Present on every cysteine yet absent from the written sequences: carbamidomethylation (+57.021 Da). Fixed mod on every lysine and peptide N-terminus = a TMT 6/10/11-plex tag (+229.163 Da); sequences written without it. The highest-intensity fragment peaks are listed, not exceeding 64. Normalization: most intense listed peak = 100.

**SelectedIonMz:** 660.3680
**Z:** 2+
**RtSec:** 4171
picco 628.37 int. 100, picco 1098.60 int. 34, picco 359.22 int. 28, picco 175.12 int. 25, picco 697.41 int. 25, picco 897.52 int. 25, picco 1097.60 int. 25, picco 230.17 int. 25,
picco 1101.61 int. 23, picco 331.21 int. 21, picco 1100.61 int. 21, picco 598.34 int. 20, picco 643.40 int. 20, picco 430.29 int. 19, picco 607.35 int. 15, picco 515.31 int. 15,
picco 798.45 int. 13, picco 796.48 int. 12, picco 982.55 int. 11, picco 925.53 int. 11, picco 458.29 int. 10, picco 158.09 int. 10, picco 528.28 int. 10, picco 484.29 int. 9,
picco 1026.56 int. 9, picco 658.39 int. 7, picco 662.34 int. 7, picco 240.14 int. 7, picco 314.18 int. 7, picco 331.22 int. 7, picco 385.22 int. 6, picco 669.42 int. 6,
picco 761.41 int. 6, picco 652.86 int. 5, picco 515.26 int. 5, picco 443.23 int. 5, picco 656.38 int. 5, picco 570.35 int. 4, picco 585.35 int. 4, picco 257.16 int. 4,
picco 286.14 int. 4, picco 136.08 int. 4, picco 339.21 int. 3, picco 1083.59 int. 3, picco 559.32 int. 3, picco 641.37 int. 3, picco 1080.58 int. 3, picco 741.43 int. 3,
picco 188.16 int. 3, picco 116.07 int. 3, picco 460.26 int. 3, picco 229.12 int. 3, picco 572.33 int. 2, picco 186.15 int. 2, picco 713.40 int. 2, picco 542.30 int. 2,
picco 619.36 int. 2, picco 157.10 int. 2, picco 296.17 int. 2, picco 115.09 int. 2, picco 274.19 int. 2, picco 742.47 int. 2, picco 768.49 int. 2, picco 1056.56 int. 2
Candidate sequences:
1. EVGM[Oxidation]VVEGVR (0.99)
Modified residues: oxidation on M4
Precursor mass error: +7.3 ppm
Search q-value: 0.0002
Protein: Glycerol-3-phosphate dehydrogenase [NAD(P)+] (gpsA, Q24VA4)
Taxon: Desulfitobacterium hafniense
Peak annotations: 628.37 p-CH4SO(2+), 359.22 b1, 175.12 y1, 697.41 b5-CH4SO, 897.52 y9-CH4SO, 230.17 intact tag, 331.21 y3, 598.34 b4-CH4SO, 430.29 a2, 515.31 b3, 798.45 y8-CH4SO, 796.48 b6-CH4SO, 982.55 b8-CH4SO, 925.53 b7-CH4SO, 458.29 b2, 158.09 y1-NH3, 658.39 y6, 662.34 b4, 314.18 y3-NH3, 331.22 a1, 761.41 b5, 443.23 y4-NH3, 257.16 y2-NH3, 286.14 int(VEG), 559.32 y5, 641.37 y6-NH3, 741.43 y7-CH4SO, 460.26 y4, 542.30 y5-NH3, 274.19 y2

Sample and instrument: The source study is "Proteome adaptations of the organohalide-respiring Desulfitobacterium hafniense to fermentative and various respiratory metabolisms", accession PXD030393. Organism(s): Desulfitobacterium hafniense DCB-2. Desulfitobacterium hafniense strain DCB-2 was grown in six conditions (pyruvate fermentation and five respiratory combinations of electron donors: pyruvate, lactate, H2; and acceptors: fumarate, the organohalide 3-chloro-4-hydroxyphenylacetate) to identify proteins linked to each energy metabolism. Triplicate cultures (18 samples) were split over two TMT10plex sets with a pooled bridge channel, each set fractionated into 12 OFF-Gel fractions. Experimental condition: strain: DCB-2; material: cells; extract: OFF-Gel peptide fraction; fraction: 02. Peptides were generated by digestion with trypsin. Acquisition details: instrument Orbitrap Fusion Lumos, fragmentation HCD.